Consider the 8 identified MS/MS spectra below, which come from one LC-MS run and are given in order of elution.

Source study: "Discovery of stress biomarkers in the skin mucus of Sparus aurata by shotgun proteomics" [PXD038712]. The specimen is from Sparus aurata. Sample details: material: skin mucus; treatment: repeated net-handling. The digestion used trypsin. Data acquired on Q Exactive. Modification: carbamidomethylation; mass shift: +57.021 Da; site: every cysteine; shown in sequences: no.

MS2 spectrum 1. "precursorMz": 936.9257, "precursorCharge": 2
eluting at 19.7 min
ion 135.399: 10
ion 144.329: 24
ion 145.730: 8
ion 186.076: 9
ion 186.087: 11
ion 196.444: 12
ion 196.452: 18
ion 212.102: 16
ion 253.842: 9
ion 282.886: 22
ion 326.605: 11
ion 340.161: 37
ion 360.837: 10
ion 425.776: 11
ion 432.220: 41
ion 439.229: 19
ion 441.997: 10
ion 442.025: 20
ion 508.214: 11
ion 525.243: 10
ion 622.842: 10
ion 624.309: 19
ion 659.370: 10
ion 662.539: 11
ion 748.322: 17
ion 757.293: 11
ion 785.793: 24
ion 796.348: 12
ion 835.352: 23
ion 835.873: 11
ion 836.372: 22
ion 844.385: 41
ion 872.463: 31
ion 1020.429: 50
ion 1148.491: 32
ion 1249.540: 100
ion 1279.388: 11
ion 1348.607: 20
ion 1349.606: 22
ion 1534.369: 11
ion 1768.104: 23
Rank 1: NAPNQVTQGQSSNDGAER
P(correct): 90%
Backbone bonds with an ion: 8 of 17 | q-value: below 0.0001 | Precursor neutral mass: 1871.837 Da
Interpreted peaks:
ion 135.399: 10 [?]
ion 144.329: 24 [?]
ion 145.730: 8 [?]
ion 186.076: 9 [?]
ion 186.087: 11 [b2]
ion 196.444: 12 [?]
ion 196.452: 18 [?]
ion 212.102: 16 [int PN]
ion 253.842: 9 [?]
ion 282.886: 22 [?]
ion 326.605: 11 [?]
ion 340.161: 37 [int PNQ]
ion 360.837: 10 [?]
ion 425.776: 11 [?]
ion 432.220: 41 [y4]
ion 439.229: 19 [int PNQV]
ion 441.997: 10 [?]
ion 442.025: 20 [?]
ion 508.214: 11 [b5-NH3]
ion 525.243: 10 [b5]
ion 622.842: 10 [?]
ion 624.309: 19 [b6]
ion 659.370: 10 [?]
ion 662.539: 11 [?]
ion 748.322: 17 [y7]
ion 757.293: 11 [?]
ion 785.793: 24 [?]
ion 796.348: 12 [?]
ion 835.352: 23 [y8]
ion 835.873: 11 [y16-NH3++]
ion 836.372: 22 [?]
ion 844.385: 41 [y16++]
ion 872.463: 31 [?]
ion 1020.429: 50 [y10]
ion 1148.491: 32 [y11]
ion 1249.540: 100 [y12]
ion 1279.388: 11 [?]
ion 1348.607: 20 [y13]
ion 1349.606: 22 [y13 M+1]
ion 1534.369: 11 [?]
ion 1768.104: 23 [?]

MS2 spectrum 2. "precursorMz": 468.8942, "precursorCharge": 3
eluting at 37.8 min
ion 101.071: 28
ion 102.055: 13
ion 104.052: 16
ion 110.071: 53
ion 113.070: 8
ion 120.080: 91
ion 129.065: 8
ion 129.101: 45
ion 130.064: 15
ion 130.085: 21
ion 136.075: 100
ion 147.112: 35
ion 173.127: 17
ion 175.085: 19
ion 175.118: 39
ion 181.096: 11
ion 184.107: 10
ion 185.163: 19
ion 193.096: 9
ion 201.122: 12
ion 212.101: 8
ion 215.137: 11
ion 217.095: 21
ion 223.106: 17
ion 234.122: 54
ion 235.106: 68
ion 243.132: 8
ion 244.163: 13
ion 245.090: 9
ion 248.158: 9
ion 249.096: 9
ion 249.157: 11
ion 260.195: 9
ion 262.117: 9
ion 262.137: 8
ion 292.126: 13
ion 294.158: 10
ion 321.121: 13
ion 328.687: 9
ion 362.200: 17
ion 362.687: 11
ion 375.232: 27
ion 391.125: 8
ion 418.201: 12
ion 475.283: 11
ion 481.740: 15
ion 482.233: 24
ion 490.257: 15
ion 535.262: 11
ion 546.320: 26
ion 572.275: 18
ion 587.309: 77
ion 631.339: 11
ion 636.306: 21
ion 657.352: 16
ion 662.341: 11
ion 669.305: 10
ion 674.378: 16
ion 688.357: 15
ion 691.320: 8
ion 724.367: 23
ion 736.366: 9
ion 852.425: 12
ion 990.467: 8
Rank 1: NFYQQHPDVTR
P(correct): 99%
Backbone bonds with an ion: 7 of 10 | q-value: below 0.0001 | Precursor neutral mass: 1403.661 Da
Interpreted peaks:
ion 101.071: 28 [immonium Q]
ion 102.055: 13 [?]
ion 104.052: 16 [?]
ion 110.071: 53 [immonium H]
ion 113.070: 8 [?]
ion 120.080: 91 [immonium F]
ion 129.065: 8 [?]
ion 129.101: 45 [?]
ion 130.064: 15 [?]
ion 130.085: 21 [?]
ion 136.075: 100 [immonium Y]
ion 147.112: 35 [?]
ion 173.127: 17 [int VT-CO]
ion 175.085: 19 [?]
ion 175.118: 39 [y1]
ion 181.096: 11 [?]
ion 184.107: 10 [?]
ion 185.163: 19 [?]
ion 193.096: 9 [?]
ion 201.122: 12 [int VT]
ion 212.101: 8 [?]
ion 215.137: 11 [?]
ion 217.095: 21 [?]
ion 223.106: 17 [?]
ion 234.122: 54 [a2]
ion 235.106: 68 [?]
ion 243.132: 8 [?]
ion 244.163: 13 [?]
ion 245.090: 9 [b2-NH3]
ion 248.158: 9 [?]
ion 249.096: 9 [?]
ion 249.157: 11 [?]
ion 260.195: 9 [?]
ion 262.117: 9 [b2]
ion 262.137: 8 [?]
ion 292.126: 13 [int YQ]
ion 294.158: 10 [y5++]
ion 321.121: 13 [?]
ion 328.687: 9 [?]
ion 362.200: 17 [?]
ion 362.687: 11 [y6++]
ion 375.232: 27 [y3]
ion 391.125: 8 [?]
ion 418.201: 12 [y7-NH3++]
ion 475.283: 11 [?]
ion 481.740: 15 [y8-H2O++]
ion 482.233: 24 [y8-NH3++]
ion 490.257: 15 [y4]
ion 535.262: 11 [?]
ion 546.320: 26 [?]
ion 572.275: 18 [y9++]
ion 587.309: 77 [y5]
ion 631.339: 11 [?]
ion 636.306: 21 [?]
ion 657.352: 16 [?]
ion 662.341: 11 [?]
ion 669.305: 10 [?]
ion 674.378: 16 [?]
ion 688.357: 15 [?]
ion 691.320: 8 [?]
ion 724.367: 23 [y6]
ion 736.366: 9 [?]
ion 852.425: 12 [y7]
ion 990.467: 8 [?]

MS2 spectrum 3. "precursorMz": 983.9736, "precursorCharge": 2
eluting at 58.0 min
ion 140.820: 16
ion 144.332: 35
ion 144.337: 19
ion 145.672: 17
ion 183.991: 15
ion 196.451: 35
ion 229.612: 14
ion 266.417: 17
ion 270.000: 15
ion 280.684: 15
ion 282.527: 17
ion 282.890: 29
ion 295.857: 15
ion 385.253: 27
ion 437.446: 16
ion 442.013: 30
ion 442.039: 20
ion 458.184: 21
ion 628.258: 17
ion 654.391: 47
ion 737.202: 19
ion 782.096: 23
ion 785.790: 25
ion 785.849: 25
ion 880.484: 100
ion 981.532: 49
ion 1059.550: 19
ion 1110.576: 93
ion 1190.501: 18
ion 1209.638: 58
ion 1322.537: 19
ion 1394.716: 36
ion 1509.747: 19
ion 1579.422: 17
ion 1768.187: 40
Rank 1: AEQEDGQVETPEPATPLR
P(correct): 90%
Backbone bonds with an ion: 8 of 17 | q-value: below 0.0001 | Precursor neutral mass: 1965.933 Da
Interpreted peaks:
ion 140.820: 16 [?]
ion 144.332: 35 [?]
ion 144.337: 19 [?]
ion 145.672: 17 [?]
ion 183.991: 15 [?]
ion 196.451: 35 [?]
ion 229.612: 14 [?]
ion 266.417: 17 [?]
ion 270.000: 15 [?]
ion 280.684: 15 [?]
ion 282.527: 17 [?]
ion 282.890: 29 [?]
ion 295.857: 15 [?]
ion 385.253: 27 [y3]
ion 437.446: 16 [?]
ion 442.013: 30 [?]
ion 442.039: 20 [?]
ion 458.184: 21 [b4]
ion 628.258: 17 [?]
ion 654.391: 47 [y6]
ion 737.202: 19 [?]
ion 782.096: 23 [?]
ion 785.790: 25 [?]
ion 785.849: 25 [?]
ion 880.484: 100 [y8]
ion 981.532: 49 [y9]
ion 1059.550: 19 [?]
ion 1110.576: 93 [y10]
ion 1190.501: 18 [?]
ion 1209.638: 58 [y11]
ion 1322.537: 19 [?]
ion 1394.716: 36 [y13]
ion 1509.747: 19 [y14]
ion 1579.422: 17 [?]
ion 1768.187: 40 [?]

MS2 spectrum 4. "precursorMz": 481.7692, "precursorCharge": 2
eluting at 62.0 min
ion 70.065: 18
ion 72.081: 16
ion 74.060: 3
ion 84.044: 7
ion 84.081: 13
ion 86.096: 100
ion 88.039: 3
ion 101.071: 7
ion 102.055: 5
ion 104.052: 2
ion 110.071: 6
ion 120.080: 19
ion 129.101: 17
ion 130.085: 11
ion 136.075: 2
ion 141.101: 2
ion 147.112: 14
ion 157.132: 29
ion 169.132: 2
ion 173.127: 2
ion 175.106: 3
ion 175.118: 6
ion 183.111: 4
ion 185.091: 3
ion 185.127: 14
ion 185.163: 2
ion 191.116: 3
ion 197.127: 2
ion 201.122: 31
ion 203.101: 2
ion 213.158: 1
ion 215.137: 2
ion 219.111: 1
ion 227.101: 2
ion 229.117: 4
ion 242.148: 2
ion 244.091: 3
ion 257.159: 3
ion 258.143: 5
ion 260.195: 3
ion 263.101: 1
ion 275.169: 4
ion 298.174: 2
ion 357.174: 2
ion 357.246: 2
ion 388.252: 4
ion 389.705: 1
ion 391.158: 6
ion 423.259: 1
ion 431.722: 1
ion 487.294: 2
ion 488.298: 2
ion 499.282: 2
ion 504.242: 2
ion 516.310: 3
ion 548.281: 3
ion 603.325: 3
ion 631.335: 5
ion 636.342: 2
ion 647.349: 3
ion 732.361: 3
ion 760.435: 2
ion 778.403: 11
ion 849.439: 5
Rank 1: LAFDQLQK
P(correct): 99%
Backbone bonds with an ion: 7 of 7 | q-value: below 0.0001 | Precursor neutral mass: 961.524 Da
Interpreted peaks:
ion 70.065: 18 [?]
ion 72.081: 16 [?]
ion 74.060: 3 [?]
ion 84.044: 7 [immonium Q-NH3]
ion 84.081: 13 [immonium K-NH3]
ion 86.096: 100 [immonium L/I]
ion 88.039: 3 [immonium D]
ion 101.071: 7 [immonium Q]
ion 102.055: 5 [?]
ion 104.052: 2 [?]
ion 110.071: 6 [?]
ion 120.080: 19 [immonium F]
ion 129.101: 17 [y1-H2O]
ion 130.085: 11 [y1-NH3]
ion 136.075: 2 [?]
ion 141.101: 2 [?]
ion 147.112: 14 [y1]
ion 157.132: 29 [a2]
ion 169.132: 2 [?]
ion 173.127: 2 [?]
ion 175.106: 3 [?]
ion 175.118: 6 [?]
ion 183.111: 4 [?]
ion 185.091: 3 [?]
ion 185.127: 14 [b2]
ion 185.163: 2 [?]
ion 191.116: 3 [int AF-CO]
ion 197.127: 2 [?]
ion 201.122: 31 [?]
ion 203.101: 2 [?]
ion 213.158: 1 [?]
ion 215.137: 2 [?]
ion 219.111: 1 [int AF]
ion 227.101: 2 [?]
ion 229.117: 4 [?]
ion 242.148: 2 [int QL]
ion 244.091: 3 [int DQ]
ion 257.159: 3 [y2-H2O]
ion 258.143: 5 [y2-NH3]
ion 260.195: 3 [?]
ion 263.101: 1 [int FD]
ion 275.169: 4 [y2]
ion 298.174: 2 [?]
ion 357.174: 2 [int DQL]
ion 357.246: 2 [?]
ion 388.252: 4 [y3]
ion 389.705: 1 [y6++]
ion 391.158: 6 [int FDQ]
ion 423.259: 1 [?]
ion 431.722: 1 [?]
ion 487.294: 2 [?]
ion 488.298: 2 [?]
ion 499.282: 2 [y4-NH3]
ion 504.242: 2 [int FDQL]
ion 516.310: 3 [y4]
ion 548.281: 3 [?]
ion 603.325: 3 [?]
ion 631.335: 5 [y5]
ion 636.342: 2 [?]
ion 647.349: 3 [?]
ion 732.361: 3 [?]
ion 760.435: 2 [?]
ion 778.403: 11 [y6]
ion 849.439: 5 [y7]

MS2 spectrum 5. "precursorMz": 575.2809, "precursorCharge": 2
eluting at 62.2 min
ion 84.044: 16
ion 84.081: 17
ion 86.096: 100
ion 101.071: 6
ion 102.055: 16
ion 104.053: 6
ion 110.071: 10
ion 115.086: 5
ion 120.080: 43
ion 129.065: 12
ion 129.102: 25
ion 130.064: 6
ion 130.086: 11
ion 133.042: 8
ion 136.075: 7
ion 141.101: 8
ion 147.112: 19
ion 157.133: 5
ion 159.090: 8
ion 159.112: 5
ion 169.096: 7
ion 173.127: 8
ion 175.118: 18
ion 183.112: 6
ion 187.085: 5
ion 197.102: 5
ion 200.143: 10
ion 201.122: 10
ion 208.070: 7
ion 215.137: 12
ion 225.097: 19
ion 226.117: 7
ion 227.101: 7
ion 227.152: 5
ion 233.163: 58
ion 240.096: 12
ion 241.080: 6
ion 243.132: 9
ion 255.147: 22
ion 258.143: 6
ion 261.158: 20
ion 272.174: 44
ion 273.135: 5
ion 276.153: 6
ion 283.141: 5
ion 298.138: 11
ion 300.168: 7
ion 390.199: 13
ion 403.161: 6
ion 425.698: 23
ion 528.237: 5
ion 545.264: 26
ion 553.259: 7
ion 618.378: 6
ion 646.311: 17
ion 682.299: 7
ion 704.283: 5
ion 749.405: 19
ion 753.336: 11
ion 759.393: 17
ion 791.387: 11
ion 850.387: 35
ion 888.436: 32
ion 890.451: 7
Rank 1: WLPAEYQDK
P(correct): 99%
Backbone bonds with an ion: 6 of 8 | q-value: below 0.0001 | Precursor neutral mass: 1148.547 Da
Interpreted peaks:
ion 84.044: 16 [immonium E-H2O]
ion 84.081: 17 [immonium K-NH3]
ion 86.096: 100 [immonium L/I]
ion 101.071: 6 [immonium Q]
ion 102.055: 16 [immonium E]
ion 104.053: 6 [?]
ion 110.071: 10 [?]
ion 115.086: 5 [?]
ion 120.080: 43 [?]
ion 129.065: 12 [?]
ion 129.102: 25 [y1-H2O]
ion 130.064: 6 [?]
ion 130.086: 11 [y1-NH3]
ion 133.042: 8 [?]
ion 136.075: 7 [immonium Y]
ion 141.101: 8 [?]
ion 147.112: 19 [y1]
ion 157.133: 5 [?]
ion 159.090: 8 [immonium W]
ion 159.112: 5 [?]
ion 169.096: 7 [?]
ion 173.127: 8 [?]
ion 175.118: 18 [?]
ion 183.112: 6 [?]
ion 187.085: 5 [?]
ion 197.102: 5 [?]
ion 200.143: 10 [?]
ion 201.122: 10 [?]
ion 208.070: 7 [?]
ion 215.137: 12 [?]
ion 225.097: 19 [?]
ion 226.117: 7 [?]
ion 227.101: 7 [?]
ion 227.152: 5 [?]
ion 233.163: 58 [?]
ion 240.096: 12 [?]
ion 241.080: 6 [?]
ion 243.132: 9 [?]
ion 255.147: 22 [?]
ion 258.143: 6 [?]
ion 261.158: 20 [?]
ion 272.174: 44 [a2]
ion 273.135: 5 [?]
ion 276.153: 6 [?]
ion 283.141: 5 [?]
ion 298.138: 11 [int PAE]
ion 300.168: 7 [b2]
ion 390.199: 13 [y3]
ion 403.161: 6 [?]
ion 425.698: 23 [y7++]
ion 528.237: 5 [?]
ion 545.264: 26 [?]
ion 553.259: 7 [y4]
ion 618.378: 6 [?]
ion 646.311: 17 [?]
ion 682.299: 7 [y5]
ion 704.283: 5 [int PAEYQD]
ion 749.405: 19 [?]
ion 753.336: 11 [y6]
ion 759.393: 17 [?]
ion 791.387: 11 [?]
ion 850.387: 35 [y7]
ion 888.436: 32 [?]
ion 890.451: 7 [?]

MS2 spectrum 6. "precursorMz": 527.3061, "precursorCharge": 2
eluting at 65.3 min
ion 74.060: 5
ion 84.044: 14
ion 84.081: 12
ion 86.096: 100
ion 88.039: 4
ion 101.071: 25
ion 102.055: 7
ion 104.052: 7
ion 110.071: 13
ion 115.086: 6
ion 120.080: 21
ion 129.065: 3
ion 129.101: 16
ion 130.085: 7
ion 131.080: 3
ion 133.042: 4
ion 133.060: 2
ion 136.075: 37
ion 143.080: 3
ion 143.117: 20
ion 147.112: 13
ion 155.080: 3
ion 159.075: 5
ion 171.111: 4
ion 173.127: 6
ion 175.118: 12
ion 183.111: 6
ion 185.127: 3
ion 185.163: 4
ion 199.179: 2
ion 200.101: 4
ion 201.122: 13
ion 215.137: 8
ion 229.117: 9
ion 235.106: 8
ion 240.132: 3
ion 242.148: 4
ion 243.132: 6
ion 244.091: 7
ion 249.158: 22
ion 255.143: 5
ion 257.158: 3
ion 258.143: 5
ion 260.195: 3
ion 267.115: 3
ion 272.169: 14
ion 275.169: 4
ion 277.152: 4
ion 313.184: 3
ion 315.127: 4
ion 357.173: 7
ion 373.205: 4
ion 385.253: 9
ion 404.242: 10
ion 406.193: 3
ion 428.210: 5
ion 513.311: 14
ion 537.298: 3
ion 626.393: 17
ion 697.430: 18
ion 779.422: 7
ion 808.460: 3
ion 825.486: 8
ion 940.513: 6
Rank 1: LDQAIQLPR
P(correct): 99%
Backbone bonds with an ion: 8 of 8 | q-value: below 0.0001 | Precursor neutral mass: 1052.598 Da
Interpreted peaks:
ion 74.060: 5 [?]
ion 84.044: 14 [immonium Q-NH3]
ion 84.081: 12 [?]
ion 86.096: 100 [immonium L/I]
ion 88.039: 4 [immonium D]
ion 101.071: 25 [immonium Q]
ion 102.055: 7 [?]
ion 104.052: 7 [?]
ion 110.071: 13 [?]
ion 115.086: 6 [?]
ion 120.080: 21 [?]
ion 129.065: 3 [?]
ion 129.101: 16 [?]
ion 130.085: 7 [?]
ion 131.080: 3 [?]
ion 133.042: 4 [?]
ion 133.060: 2 [?]
ion 136.075: 37 [?]
ion 143.080: 3 [?]
ion 143.117: 20 [?]
ion 147.112: 13 [?]
ion 155.080: 3 [?]
ion 159.075: 5 [?]
ion 171.111: 4 [?]
ion 173.127: 6 [?]
ion 175.118: 12 [y1]
ion 183.111: 6 [?]
ion 185.127: 3 [?]
ion 185.163: 4 [?]
ion 199.179: 2 [?]
ion 200.101: 4 [?]
ion 201.122: 13 [a2]
ion 215.137: 8 [?]
ion 229.117: 9 [b2]
ion 235.106: 8 [?]
ion 240.132: 3 [?]
ion 242.148: 4 [?]
ion 243.132: 6 [?]
ion 244.091: 7 [?]
ion 249.158: 22 [?]
ion 255.143: 5 [y2-NH3]
ion 257.158: 3 [y4++]
ion 258.143: 5 [?]
ion 260.195: 3 [?]
ion 267.115: 3 [?]
ion 272.169: 14 [y2]
ion 275.169: 4 [?]
ion 277.152: 4 [?]
ion 313.184: 3 [int QAI]
ion 315.127: 4 [int DQA]
ion 357.173: 7 [b3]
ion 373.205: 4 [?]
ion 385.253: 9 [y3]
ion 404.242: 10 [?]
ion 406.193: 3 [?]
ion 428.210: 5 [b4]
ion 513.311: 14 [y4]
ion 537.298: 3 [?]
ion 626.393: 17 [y5]
ion 697.430: 18 [y6]
ion 779.422: 7 [?]
ion 808.460: 3 [y7-NH3]
ion 825.486: 8 [y7]
ion 940.513: 6 [y8]

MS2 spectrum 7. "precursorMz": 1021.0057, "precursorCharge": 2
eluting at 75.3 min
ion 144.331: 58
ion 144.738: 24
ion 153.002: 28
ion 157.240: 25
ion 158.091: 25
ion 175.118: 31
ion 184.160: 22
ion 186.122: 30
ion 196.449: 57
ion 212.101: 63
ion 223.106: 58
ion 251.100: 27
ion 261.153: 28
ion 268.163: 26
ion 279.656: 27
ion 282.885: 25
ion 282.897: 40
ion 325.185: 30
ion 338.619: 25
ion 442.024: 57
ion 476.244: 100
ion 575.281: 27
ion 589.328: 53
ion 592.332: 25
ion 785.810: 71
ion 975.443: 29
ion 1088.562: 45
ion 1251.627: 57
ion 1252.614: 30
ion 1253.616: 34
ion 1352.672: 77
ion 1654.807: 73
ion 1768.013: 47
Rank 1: SYNPNLTYNSGQIITNNK
P(correct): 90%
Backbone bonds with an ion: 7 of 17 | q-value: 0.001 | Precursor neutral mass: 2039.997 Da
Interpreted peaks:
ion 144.331: 58 [?]
ion 144.738: 24 [?]
ion 153.002: 28 [?]
ion 157.240: 25 [?]
ion 158.091: 25 [?]
ion 175.118: 31 [?]
ion 184.160: 22 [?]
ion 186.122: 30 [?]
ion 196.449: 57 [?]
ion 212.101: 63 [?]
ion 223.106: 58 [a2]
ion 251.100: 27 [b2]
ion 261.153: 28 [y2]
ion 268.163: 26 [?]
ion 279.656: 27 [?]
ion 282.885: 25 [?]
ion 282.897: 40 [?]
ion 325.185: 30 [int PNL]
ion 338.619: 25 [?]
ion 442.024: 57 [?]
ion 476.244: 100 [y4]
ion 575.281: 27 [?]
ion 589.328: 53 [y5]
ion 592.332: 25 [?]
ion 785.810: 71 [?]
ion 975.443: 29 [?]
ion 1088.562: 45 [y10]
ion 1251.627: 57 [y11]
ion 1252.614: 30 [?]
ion 1253.616: 34 [?]
ion 1352.672: 77 [y12]
ion 1654.807: 73 [?]
ion 1768.013: 47 [?]

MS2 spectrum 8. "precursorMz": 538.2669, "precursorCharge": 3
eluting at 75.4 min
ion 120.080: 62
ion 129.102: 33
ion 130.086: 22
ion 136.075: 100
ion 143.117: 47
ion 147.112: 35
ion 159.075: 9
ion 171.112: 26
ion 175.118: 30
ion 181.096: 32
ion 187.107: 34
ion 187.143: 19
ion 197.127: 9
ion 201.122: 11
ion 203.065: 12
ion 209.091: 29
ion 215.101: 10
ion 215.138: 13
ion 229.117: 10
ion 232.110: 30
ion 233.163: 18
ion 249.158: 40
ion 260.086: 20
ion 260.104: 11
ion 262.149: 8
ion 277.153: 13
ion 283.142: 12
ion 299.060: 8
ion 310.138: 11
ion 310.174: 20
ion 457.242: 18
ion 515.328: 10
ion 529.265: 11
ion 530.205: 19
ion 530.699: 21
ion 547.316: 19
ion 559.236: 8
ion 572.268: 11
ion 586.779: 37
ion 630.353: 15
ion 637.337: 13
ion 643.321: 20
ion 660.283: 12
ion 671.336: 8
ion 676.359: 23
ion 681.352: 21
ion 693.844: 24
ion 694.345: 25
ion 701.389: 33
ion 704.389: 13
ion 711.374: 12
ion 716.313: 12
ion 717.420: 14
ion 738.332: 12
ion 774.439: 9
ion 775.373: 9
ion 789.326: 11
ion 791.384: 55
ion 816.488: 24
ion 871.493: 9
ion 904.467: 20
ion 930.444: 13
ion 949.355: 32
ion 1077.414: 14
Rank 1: EPTLDRETVDFYK
P(correct): 99%
Backbone bonds with an ion: 9 of 12 | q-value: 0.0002 | Precursor neutral mass: 1611.779 Da
Interpreted peaks:
ion 120.080: 62 [immonium F]
ion 129.102: 33 [y1-H2O]
ion 130.086: 22 [y1-NH3]
ion 136.075: 100 [immonium Y]
ion 143.117: 47 [?]
ion 147.112: 35 [y1]
ion 159.075: 9 [?]
ion 171.112: 26 [?]
ion 175.118: 30 [?]
ion 181.096: 32 [?]
ion 187.107: 34 [?]
ion 187.143: 19 [?]
ion 197.127: 9 [?]
ion 201.122: 11 [?]
ion 203.065: 12 [?]
ion 209.091: 29 [b2-H2O]
ion 215.101: 10 [?]
ion 215.138: 13 [?]
ion 229.117: 10 [?]
ion 232.110: 30 [?]
ion 233.163: 18 [?]
ion 249.158: 40 [?]
ion 260.086: 20 [?]
ion 260.104: 11 [?]
ion 262.149: 8 [?]
ion 277.153: 13 [?]
ion 283.142: 12 [?]
ion 299.060: 8 [?]
ion 310.138: 11 [b3-H2O]
ion 310.174: 20 [y2]
ion 457.242: 18 [y3]
ion 515.328: 10 [?]
ion 529.265: 11 [y8++]
ion 530.205: 19 [?]
ion 530.699: 21 [?]
ion 547.316: 19 [?]
ion 559.236: 8 [?]
ion 572.268: 11 [y4]
ion 586.779: 37 [y9++]
ion 630.353: 15 [?]
ion 637.337: 13 [?]
ion 643.321: 20 [y10++]
ion 660.283: 12 [?]
ion 671.336: 8 [y5]
ion 676.359: 23 [?]
ion 681.352: 21 [?]
ion 693.844: 24 [y11++]
ion 694.345: 25 [b6-H2O]
ion 701.389: 33 [?]
ion 704.389: 13 [?]
ion 711.374: 12 [?]
ion 716.313: 12 [?]
ion 717.420: 14 [?]
ion 738.332: 12 [?]
ion 774.439: 9 [?]
ion 775.373: 9 [?]
ion 789.326: 11 [?]
ion 791.384: 55 [?]
ion 816.488: 24 [?]
ion 871.493: 9 [?]
ion 904.467: 20 [?]
ion 930.444: 13 [?]
ion 949.355: 32 [?]
ion 1077.414: 14 [?]
Likely interfering peptide: LYFLQCETCHSR [z=3] - y1 175.118, y2 262.149, b2 277.153, y4 559.236, y5 660.283, y6 789.326, y7 949.355, y8 1077.414